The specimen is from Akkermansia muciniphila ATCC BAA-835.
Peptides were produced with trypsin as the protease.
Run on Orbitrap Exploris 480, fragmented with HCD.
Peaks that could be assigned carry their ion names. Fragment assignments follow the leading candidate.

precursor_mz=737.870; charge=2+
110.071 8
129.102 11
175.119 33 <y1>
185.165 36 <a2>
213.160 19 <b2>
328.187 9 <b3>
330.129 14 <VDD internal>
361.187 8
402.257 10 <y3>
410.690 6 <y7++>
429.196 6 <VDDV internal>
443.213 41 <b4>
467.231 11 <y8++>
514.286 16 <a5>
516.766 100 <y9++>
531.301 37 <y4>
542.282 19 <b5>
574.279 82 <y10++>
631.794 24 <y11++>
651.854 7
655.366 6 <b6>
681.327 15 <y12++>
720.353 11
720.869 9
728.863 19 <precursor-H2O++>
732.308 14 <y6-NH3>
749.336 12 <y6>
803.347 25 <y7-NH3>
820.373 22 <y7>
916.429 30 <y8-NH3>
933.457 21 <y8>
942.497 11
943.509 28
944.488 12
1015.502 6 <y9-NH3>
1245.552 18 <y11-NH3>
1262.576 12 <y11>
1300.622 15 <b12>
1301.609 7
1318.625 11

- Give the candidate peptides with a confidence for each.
  LVDDVLACDEARR (0.99)

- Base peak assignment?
  The peak at m/z 516.766 comes from y9++, that is, the last 9 residues (VLACDEARR), charge 2+.

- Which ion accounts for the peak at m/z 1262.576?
  m/z 1262.576: y11, the last 11 residues (DDVLACDEARR), charge 1+.